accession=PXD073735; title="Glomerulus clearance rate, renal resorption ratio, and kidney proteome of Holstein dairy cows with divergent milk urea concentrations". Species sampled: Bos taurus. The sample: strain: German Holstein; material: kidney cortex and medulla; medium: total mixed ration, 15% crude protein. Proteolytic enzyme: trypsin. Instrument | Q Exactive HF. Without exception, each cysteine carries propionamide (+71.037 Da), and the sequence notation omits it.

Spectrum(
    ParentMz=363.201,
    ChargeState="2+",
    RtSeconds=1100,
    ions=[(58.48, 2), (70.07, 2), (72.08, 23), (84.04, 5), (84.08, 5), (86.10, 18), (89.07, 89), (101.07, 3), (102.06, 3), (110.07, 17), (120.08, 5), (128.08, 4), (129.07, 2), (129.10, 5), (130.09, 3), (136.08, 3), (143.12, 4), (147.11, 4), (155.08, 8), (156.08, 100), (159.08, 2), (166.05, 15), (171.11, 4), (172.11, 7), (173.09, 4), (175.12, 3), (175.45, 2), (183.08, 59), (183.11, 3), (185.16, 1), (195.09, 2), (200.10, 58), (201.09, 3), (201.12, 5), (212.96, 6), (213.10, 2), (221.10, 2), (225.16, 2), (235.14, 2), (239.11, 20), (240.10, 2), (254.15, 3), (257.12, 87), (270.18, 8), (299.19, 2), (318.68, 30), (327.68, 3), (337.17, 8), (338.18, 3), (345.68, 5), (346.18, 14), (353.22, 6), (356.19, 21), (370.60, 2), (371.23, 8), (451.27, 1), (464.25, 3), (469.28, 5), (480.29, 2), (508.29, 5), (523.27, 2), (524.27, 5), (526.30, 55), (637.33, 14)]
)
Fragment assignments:
mz,ion
72.08,Imm-V
84.04,Imm-Q-NH3
86.10,Imm-L/I
101.07,Imm-Q
110.07,Imm-H
143.12,internal-GL-CO
156.08,y1
171.11,internal-GL
172.11,a2
183.08,b2-NH3
183.11,internal-VT-H2O
200.10,b2
201.12,internal-VT
235.14,y4++
239.11,b3-H2O
240.10,b3-NH3
257.12,b3
270.18,internal-GLV
318.68,y6-H2O++
327.68,y6++
338.18,y3-H2O
356.19,y3
371.23,internal-GLVT
451.27,b5-H2O
469.28,b5
508.29,y5-H2O
526.30,y5
637.33,y6-NH3
Ranked matches:
1) AQGLVTH, probability 99%
Modified residues: none | Elemental formula: C31H52N10O10 | Theoretical neutral mass: 724.3868 Da | Explained intensity: 71% | Bonds covered: 6 of 6 | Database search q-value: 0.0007